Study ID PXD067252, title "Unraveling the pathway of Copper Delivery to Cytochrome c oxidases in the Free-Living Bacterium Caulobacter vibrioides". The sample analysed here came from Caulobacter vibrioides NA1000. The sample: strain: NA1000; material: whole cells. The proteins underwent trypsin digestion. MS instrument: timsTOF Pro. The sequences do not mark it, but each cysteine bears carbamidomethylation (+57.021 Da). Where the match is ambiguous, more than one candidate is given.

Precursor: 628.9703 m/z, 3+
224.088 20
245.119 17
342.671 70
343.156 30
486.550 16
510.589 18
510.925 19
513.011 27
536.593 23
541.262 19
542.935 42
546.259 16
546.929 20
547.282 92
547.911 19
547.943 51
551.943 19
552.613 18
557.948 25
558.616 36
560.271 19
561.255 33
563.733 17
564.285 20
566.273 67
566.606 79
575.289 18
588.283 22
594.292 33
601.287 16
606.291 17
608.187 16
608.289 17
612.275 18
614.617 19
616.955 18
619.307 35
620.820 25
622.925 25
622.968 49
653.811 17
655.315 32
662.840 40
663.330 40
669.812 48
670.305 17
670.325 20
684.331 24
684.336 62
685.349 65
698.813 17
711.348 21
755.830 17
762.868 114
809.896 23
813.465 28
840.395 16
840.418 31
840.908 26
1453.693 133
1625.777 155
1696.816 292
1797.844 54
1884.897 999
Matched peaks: 547.282 y5, 684.336 y6 +H, 342.671 y6²⁺, 541.262 y9²⁺ +PYH, 619.307 y10²⁺ +R, 662.840 y11²⁺ +S, 1453.693 y12 +E, 762.868 y13²⁺ +A, 1625.777 y14 +T, 1696.816 y15 +A, 566.273 y15³⁺, 1797.844 y16 +T, 561.255 b6, 601.287 b11²⁺, 669.812 b12²⁺ +H, 755.830 b14²⁺ +GD, 653.811 y11-H2O²⁺, 840.395 y15-NH3²⁺, 343.156 b4-H2O, 622.968 parent-H2O³⁺, 1884.897 parent, 566.606 y15³⁺ 13C
Top hit: STATAESRPYHHGDLSR - firm
Modified residues: none
Monoisotopic mass: 1883.8874 Da
Mass error: +0.9 ppm
Intensity explained: 71%
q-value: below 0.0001
From protein: TetR-family transcriptional regulator (CCNA_02287, A0A0H3CA16)
Residues: 2-18
Taxon: Caulobacter vibrioides
Neutral mass: 1883.889 Da
Stretches of unproven order: P9-H11, G13-D14, L15-R17